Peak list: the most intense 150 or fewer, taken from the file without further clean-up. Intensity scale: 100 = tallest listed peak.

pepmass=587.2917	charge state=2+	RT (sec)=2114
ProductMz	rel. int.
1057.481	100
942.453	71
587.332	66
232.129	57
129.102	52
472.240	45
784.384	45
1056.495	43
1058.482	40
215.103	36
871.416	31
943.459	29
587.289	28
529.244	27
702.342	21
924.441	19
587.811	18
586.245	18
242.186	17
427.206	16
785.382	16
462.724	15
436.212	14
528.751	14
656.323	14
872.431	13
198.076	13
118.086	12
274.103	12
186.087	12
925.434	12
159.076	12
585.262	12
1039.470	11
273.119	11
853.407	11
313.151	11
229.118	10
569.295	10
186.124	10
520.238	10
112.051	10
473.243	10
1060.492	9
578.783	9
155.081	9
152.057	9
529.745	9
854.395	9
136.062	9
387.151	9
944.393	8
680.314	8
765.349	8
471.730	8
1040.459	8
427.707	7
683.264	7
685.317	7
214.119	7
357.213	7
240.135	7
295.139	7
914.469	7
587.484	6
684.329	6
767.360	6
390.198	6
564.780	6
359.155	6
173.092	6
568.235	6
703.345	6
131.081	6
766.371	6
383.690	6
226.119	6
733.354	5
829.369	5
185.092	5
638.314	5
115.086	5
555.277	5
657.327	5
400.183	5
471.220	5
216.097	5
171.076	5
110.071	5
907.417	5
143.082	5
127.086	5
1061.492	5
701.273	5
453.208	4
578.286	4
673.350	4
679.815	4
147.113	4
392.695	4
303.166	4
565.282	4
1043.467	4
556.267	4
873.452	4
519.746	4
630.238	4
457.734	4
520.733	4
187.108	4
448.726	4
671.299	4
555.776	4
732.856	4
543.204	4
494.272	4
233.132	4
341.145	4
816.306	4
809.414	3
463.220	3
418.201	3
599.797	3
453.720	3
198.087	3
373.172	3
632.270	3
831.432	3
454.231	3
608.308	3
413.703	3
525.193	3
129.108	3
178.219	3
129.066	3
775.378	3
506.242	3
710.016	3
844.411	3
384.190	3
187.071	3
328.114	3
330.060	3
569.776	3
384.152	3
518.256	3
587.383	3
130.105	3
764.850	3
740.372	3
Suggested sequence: LKDDPSQSANV - 0.99
Modified residues: none
Monoisotopic mass: 1172.5673 Da
Share of listed intensity explained: 54%
Bond coverage: 10 of 10
Neutral mass: 1172.569 Da
Residues the ladder does not order: none
Annotated peaks:
y1	118.09
SA-CO internal	131.08
SA internal	159.08
PS internal	185.09
AN internal	186.09
SQ-H2O internal	198.09
y2-H2O	214.12
y2-NH3	215.10
SQ internal	216.10
y2	232.13
y2 isotope	233.13
b2	242.19
SAN internal	273.12
PSQ-H2O internal	295.14
y3	303.17
PSQ internal	313.15
DDP internal	328.11
b3	357.21
KDD internal	359.16
y4-NH3	373.17
b7-H2O 2+	383.69
b7-H2O 2+ isotope	384.19
y4	390.20
b7 2+	392.70
PSQS internal	400.18
b8-H2O 2+	427.21
b8-H2O 2+ isotope	427.71
b8 2+	436.21
b4-H2O	454.23
b9-H2O 2+	462.72
b9-NH3 2+	463.22
PSQSA internal	471.22
b9 2+	471.73
b4	472.24
b4 isotope	473.24
y5	518.26
b10-H2O 2+	519.75
b10-NH3 2+	520.24
b10 2+	528.75
b5	569.30
parent-H2O 2+	578.29
parent-NH3 2+	578.78
PSQSAN internal	585.26
parent 2+	587.29
b6-H2O	638.31
b6	656.32
b6 isotope	657.33
y7-H2O	684.33
y7-NH3	685.32
y7	702.34
y7 isotope	703.35
b7-H2O	766.37
b7-NH3	767.36
b7	784.38
b7 isotope	785.38
b8-H2O	853.41
b8-NH3	854.40
b8	871.42
b9-H2O	924.44
b9	942.45
b9 isotope	943.46
b10-NH3	1039.47
y10-NH3	1043.47
b10	1056.50
y10	1060.49
y10 isotope	1061.49

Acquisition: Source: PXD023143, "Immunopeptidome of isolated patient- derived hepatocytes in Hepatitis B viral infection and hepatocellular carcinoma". The sample was obtained from Homo sapiens. Sample details: extract: HLA-I bound peptides (immunoprecipitation). Prep note: protease digestion skipped. Spectra from Orbitrap Fusion Lumos, fragmentation method HCD.